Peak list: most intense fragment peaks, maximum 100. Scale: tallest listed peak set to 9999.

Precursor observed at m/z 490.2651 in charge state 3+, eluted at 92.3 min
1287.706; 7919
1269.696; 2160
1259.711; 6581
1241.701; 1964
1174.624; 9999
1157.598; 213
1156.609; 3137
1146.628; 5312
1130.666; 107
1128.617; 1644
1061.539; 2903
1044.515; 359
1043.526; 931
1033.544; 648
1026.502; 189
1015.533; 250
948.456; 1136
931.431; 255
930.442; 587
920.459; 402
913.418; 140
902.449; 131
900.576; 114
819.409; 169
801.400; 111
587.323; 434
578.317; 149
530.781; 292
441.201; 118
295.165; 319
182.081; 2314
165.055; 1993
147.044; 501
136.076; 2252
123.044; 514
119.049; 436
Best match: ETERFRELLLY, 0.99
PTMs: none | Formula: C67H105N17O20 | Precursor error: +0.9 ppm | Matched intensity: 84% | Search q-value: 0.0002 | Precursor neutral mass: 1467.773 Da
Annotated peaks: Imm-Y = 136.08, y(1) = 182.08, y(2) = 295.17, b(6)-H2O = 801.40, b(6) = 819.41, a(7) = 920.46, b(7)-H2O = 930.44, b(7)-NH3 = 931.43, b(7) = 948.46, a(8) = 1033.54, b(8)-H2O = 1043.53, b(8)-NH3 = 1044.52, b(8) = 1061.54, a(9) = 1146.63, b(9)-H2O = 1156.61, b(9)-NH3 = 1157.60, b(9) = 1174.62, a(10) = 1259.71, b(10)-H2O = 1269.70, b(10) = 1287.71

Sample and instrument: Sample organism: Homo sapiens. Recorded for this sample: material: primary tumor tissue (rectum); clinical group: rectum adenocarcinoma; extract: HLA class I peptides (W6/32 immunoprecipitation). Digestion: none; peptides measured without protease treatment. Spectra were acquired on Orbitrap Ascend.